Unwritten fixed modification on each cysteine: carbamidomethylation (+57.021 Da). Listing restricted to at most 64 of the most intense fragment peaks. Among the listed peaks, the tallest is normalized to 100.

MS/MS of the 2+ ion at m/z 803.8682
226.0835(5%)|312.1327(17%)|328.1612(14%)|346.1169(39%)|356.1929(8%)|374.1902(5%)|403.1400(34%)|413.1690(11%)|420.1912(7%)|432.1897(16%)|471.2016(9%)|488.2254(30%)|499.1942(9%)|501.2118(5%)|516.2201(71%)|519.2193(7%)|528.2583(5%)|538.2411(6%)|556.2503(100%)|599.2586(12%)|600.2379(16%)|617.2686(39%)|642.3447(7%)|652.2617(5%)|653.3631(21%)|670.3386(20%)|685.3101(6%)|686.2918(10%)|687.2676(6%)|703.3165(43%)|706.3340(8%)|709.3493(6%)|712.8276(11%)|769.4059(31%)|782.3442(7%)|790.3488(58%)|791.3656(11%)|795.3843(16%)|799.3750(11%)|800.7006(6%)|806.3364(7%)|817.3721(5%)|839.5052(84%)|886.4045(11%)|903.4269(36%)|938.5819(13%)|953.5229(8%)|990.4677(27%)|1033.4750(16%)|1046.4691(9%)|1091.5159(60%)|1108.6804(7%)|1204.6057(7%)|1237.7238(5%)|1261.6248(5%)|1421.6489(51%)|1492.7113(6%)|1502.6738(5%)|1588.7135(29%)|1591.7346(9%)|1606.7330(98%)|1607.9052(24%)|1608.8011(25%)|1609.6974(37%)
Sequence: NACGITSLSFPMTAH
Match probability: 99%
Mods: only the fixed ones | Elemental formula: C68H107N19O22S2 | Precursor mass error: -3.8 ppm | Explained intensity: 63% | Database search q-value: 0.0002 | Species: Akkermansia muciniphila
Annotation: 328.1612 y3; 556.2503 y5; 703.3165 y6; 790.3488 y7; 903.4269 y8; 990.4677 y9; 1091.5159 y10; 1204.6057 y11; 1261.6248 y12; 1421.6489 y13; 1492.7113 y14; 346.1169 b3; 403.1400 b4; 516.2201 b5; 617.2686 b6; 817.3721 b8; 538.2411 y5-H2O; 685.3101 y6-H2O; 499.1942 b5-NH3; 599.2586 b6-H2O; 600.2379 b6-NH3; 686.2918 b7-H2O; 687.2676 b7-NH3; 799.3750 b8-H2O; 886.4045 b9-H2O; 1033.4750 b10-H2O; 488.2254 a5; 1606.7330 parent; 432.1897 int CGIT

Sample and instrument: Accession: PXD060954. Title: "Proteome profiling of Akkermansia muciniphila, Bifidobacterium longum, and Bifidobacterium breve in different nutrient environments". The analysed material came from Akkermansia muciniphila ATCC BAA-835. Conditions of this sample: strain: ATCC BAA-835; treatment: monoculture; medium: BHI base medium; material: cell pellet; time: 24 h. Proteolytic enzyme: trypsin. Instrument used: timsTOF Pro.